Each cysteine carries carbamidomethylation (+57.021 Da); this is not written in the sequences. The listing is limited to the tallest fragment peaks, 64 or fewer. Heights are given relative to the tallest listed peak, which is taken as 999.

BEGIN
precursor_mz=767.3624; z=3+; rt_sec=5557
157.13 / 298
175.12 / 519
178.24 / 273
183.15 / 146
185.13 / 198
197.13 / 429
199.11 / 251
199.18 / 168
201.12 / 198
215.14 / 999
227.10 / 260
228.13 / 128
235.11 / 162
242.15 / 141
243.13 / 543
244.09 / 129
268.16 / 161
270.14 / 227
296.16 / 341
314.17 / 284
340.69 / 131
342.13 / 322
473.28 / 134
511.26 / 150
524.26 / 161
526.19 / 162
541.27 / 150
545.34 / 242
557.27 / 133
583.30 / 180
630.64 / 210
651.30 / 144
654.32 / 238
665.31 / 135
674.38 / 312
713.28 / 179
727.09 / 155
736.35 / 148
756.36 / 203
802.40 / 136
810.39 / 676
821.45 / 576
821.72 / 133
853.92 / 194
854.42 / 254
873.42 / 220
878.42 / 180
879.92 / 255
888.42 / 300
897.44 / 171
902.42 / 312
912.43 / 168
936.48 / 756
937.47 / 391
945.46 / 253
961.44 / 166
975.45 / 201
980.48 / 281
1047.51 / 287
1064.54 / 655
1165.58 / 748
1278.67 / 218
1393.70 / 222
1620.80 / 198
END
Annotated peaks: 157.13 = internal LA-CO; 175.12 = y1; 185.13 = internal LA; 199.11 = internal PE-CO; 215.14 = a2; 227.10 = internal PE; 243.13 = b2; 244.09 = internal QD; 296.16 = b3-H2O; 314.17 = b3; 342.13 = internal PED; 524.26 = y8-NH3(2+); 545.34 = y4; 583.30 = y9(2+); 674.38 = y5; 810.39 = y13(2+); 821.45 = y6; 853.92 = y14(2+); 854.42 = y14(2+) M+1; 888.42 = y15-H3PO4(2+); 936.48 = y7; 980.48 = y17-H3PO4(2+); 1047.51 = y8-NH3; 1064.54 = y8; 1165.58 = y9; 1278.67 = y10; 1393.70 = y11
Interpretation: ELALS(ph)SPEDLTQDFEELKR
Confidence in the match: 60%
Alternatives: ELALSS(ph)PEDLTQDFEELKR (prob. 40%)
The doubt is over which residue is modified.
Protein's organism: Mus musculus | Measured neutral mass: 2299.065 Da

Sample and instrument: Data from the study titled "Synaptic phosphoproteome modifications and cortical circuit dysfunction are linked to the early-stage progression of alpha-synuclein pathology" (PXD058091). The sample was prepared from Mus musculus. Sample conditions: strain: C57; material: sensorimotor cortex homogenate; treatment: alpha-synuclein preformed fibrils; time: 3 months post-injection; extract: phosphopeptide enrichment (PolyMAC). The proteins were cleaved with trypsin. Data were collected with HCD fragmentation on Orbitrap Fusion Lumos.